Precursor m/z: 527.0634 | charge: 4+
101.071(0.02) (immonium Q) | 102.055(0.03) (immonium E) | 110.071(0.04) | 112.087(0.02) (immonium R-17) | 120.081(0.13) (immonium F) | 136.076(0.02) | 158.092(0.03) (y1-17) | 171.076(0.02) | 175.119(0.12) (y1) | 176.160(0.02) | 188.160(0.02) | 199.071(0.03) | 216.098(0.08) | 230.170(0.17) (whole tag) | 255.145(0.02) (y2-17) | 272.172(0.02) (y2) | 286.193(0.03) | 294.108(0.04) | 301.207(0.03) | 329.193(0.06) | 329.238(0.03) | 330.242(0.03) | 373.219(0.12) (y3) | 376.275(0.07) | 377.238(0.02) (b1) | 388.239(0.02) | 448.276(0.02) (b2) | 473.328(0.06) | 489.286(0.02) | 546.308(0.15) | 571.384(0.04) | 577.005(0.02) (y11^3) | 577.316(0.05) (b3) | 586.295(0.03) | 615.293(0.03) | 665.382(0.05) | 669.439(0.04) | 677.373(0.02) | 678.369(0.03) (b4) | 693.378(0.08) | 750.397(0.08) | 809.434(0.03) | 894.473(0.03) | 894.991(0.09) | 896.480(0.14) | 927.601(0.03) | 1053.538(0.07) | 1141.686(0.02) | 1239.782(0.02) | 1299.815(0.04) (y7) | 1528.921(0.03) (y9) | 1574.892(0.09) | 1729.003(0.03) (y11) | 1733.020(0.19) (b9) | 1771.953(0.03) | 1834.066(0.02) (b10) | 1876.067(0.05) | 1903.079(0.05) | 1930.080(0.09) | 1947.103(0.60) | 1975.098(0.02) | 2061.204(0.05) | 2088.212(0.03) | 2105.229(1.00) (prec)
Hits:
* [+229.1629]-FAETQPK[+229.1629]K[+229.1629]DTPR	99%
Modifications: a TMT 6/10/11-plex tag on the N-terminus, a TMT 6/10/11-plex tag on K7 and a TMT 6/10/11-plex tag on K8 | Molecular formula: C86[13C]12H160N21[15N]3O26 | Calculated mass: 2104.2249 Da | Error: -0.2 ppm | Backbone bonds with an ion: 8 of 11 | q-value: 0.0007 | From protein: Elongation factor 1-gamma (EEF1G, P26641) | Protein positions: 221-232 | Neutral mass: 2104.224 Da | Order not fixed by the main ion series: P6-D9

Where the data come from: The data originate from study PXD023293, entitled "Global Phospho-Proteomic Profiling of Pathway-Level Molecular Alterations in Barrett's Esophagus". organism=Homo sapiens. The sample: material: esophageal biopsy; multiplexed: Barrett's esophagus, paired adjacent normal and non-Barrett's control biopsies. Digested with trypsin. MS/MS acquired on Q Exactive HF-X. Note that fragments of known charge are reported as if singly charged.